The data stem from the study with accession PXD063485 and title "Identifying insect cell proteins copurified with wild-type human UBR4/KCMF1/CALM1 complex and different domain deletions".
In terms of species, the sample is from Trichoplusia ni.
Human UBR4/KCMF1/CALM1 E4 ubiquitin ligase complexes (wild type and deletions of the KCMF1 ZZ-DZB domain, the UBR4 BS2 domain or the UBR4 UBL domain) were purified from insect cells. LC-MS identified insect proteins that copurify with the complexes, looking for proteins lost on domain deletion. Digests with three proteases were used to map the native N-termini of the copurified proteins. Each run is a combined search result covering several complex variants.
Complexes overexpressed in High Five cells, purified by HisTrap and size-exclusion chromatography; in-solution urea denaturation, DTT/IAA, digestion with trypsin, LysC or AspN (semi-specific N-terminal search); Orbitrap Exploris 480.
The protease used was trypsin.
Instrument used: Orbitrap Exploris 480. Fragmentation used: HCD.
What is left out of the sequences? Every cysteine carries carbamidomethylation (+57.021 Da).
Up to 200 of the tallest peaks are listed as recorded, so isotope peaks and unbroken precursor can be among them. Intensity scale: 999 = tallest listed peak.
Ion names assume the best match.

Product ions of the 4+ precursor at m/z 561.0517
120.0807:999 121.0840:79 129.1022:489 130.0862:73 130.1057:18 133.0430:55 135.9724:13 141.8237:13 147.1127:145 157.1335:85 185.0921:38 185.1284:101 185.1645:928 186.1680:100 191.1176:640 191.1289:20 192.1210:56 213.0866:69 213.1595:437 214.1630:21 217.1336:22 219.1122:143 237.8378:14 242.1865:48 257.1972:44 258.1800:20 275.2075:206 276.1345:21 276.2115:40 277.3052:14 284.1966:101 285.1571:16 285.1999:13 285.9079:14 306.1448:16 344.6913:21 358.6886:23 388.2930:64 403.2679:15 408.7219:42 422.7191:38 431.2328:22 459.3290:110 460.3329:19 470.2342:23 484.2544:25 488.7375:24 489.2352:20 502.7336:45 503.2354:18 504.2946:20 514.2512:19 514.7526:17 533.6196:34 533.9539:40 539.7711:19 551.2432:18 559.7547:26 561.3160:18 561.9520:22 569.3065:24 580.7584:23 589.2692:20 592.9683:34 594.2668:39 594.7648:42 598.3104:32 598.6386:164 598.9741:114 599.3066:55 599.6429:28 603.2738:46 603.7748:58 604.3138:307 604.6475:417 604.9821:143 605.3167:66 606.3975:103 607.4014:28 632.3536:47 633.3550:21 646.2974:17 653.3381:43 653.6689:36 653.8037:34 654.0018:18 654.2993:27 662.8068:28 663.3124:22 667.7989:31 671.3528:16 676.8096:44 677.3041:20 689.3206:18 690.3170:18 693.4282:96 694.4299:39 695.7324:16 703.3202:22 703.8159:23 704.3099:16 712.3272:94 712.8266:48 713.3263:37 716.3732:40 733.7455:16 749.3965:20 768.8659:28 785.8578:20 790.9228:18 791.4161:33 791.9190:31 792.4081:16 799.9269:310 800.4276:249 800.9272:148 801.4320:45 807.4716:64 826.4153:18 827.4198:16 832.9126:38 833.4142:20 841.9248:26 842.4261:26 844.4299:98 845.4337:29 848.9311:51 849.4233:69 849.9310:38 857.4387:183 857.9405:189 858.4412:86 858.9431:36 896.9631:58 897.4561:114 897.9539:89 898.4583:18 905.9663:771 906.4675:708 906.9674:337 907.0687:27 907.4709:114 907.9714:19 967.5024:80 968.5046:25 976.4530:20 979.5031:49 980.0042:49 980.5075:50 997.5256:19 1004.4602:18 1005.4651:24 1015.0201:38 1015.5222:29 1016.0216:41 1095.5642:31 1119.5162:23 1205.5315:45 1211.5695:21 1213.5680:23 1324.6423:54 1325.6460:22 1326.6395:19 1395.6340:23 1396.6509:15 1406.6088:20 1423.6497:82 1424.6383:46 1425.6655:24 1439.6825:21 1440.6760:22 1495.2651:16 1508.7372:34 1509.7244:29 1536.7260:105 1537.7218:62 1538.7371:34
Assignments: 147.1127 y1 +K, 275.2075 y2 +K, 388.2930 y3 +I, 459.3290 y4 +A, 606.3975 y5 +F, 693.4282 y6 +S, 807.4716 y7 +N, 967.5024 y8 +C, 484.2544 y8(2+), 1095.5642 y9 +Q, 671.3528 y11(2+) +VF, 749.3965 y12(2+) +R, 799.9269 y13(2+) +T, 533.6196 y13(3+), 857.4387 y14(2+) +D, 905.9663 y15(2+) +P, 604.3138 y15(3+), 979.5031 y16(2+) +F, 653.3381 y16(3+), 1015.0201 y17(2+) +A, 213.1595 b2 +VL, 284.1966 b3 +A, 129.1022 y1-18, 130.0862 y1-17, 257.1972 y2-18, 258.1800 y2-17, 539.7711 y9-17(2+), 790.9228 y13-18(2+), 791.4161 y13-17(2+), 848.9311 y14-17(2+), 896.9631 y15-18(2+), 897.4561 y15-17(2+), 185.1645 a2, 157.1335 internal-LA-28, 185.0921 internal-PD-28, 185.1284 internal-LA, 191.1176 internal-AF-28, 213.0866 internal-PD, 219.1122 internal-AF, 242.1865 internal-IK, 276.1345 internal-FQ, 306.1448 internal-SFA, 470.2342 internal-PDTR, 504.2946 internal-TRVF, 569.3065 internal-PDTRV, 716.3732 internal-PDTRVF, 120.0807 imm(F), 133.0430 imm(C(cam)), 121.0840 imm(F)+i, 130.1057 y1-18+i, 186.1680 a2+i, 192.1210 internal-AF-28+i, 214.1630 b2+i, 276.2115 y2+i, 285.1999 b3+i, 460.3329 y4+i, 533.9539 y13(3+)+i, 604.6475 y15(3+)+i, 604.9821 y15(3+)+2i, 605.3167 y15(3+)+3i, 607.4014 y5+i, 653.6689 y16(3+)+i, 654.0018 y16(3+)+2i, 694.4299 y6+i, 791.9190 y13-17(2+)+i, 800.4276 y13(2+)+i, 800.9272 y13(2+)+2i, 801.4320 y13(2+)+3i, 857.9405 y14(2+)+i, 858.4412 y14(2+)+2i, 858.9431 y14(2+)+3i, 897.9539 y15-17(2+)+i, 898.4583 y15-17(2+)+2i, 906.4675 y15(2+)+i, 906.9674 y15(2+)+2i, 907.4709 y15(2+)+3i, 968.5046 y8+i, 980.0042 y16(2+)+i, 980.5075 y16(2+)+2i, 1015.5222 y17(2+)+i, 1016.0216 y17(2+)+2i
Proposed peptide: VLAFPDTRVFQCNSFAIKK (almost certain, 99%)
Molecular formula: C103H161N27O27S; Error: +0.0 ppm; Taxon: Trichoplusia ni; Measured neutral mass: 2240.178 Da; Order taken from the database: V1-L2, V9-F10